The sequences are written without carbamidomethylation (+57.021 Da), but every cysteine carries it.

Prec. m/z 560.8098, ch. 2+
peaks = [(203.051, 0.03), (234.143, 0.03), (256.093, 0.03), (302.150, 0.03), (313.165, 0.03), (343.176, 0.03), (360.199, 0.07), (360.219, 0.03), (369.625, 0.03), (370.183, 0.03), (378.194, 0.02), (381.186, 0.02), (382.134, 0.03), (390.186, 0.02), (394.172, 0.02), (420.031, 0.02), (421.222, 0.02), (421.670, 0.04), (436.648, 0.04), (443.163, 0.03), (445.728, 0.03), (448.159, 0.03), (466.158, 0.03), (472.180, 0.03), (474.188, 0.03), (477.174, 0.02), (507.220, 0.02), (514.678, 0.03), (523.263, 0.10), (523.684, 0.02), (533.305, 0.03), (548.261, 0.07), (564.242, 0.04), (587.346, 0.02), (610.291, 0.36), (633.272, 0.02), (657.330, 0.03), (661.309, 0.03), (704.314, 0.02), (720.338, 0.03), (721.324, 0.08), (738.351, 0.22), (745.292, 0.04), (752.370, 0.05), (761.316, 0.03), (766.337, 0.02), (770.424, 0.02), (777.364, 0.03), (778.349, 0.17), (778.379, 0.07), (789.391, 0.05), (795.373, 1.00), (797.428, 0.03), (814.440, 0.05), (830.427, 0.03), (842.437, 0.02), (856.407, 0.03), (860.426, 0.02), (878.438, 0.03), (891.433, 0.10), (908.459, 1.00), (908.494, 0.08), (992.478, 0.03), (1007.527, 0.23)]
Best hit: IVIGQSYQGR
How sure: confident, 99%
Calculated mass: 1119.6037 Da
Precursor mass error: +1.2 ppm
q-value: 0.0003
Order taken from the database: Q8-R10
Peak labels:
m/z 360.199: y3
m/z 523.263: y4
m/z 610.291: y5
m/z 738.351: y6
m/z 795.373: y7
m/z 908.459: y8
m/z 1007.527: y9
m/z 343.176: y3-17
m/z 720.338: y6-18
m/z 721.324: y6-17
m/z 777.364: y7-18
m/z 778.349: y7-17
m/z 891.433: y8-17
m/z 445.728: y8-18^2+
m/z 507.220: internal QSYQ

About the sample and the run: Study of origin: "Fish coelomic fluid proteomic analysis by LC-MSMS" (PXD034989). Enzyme used for proteolysis: trypsin. Instrument | timsTOF Pro.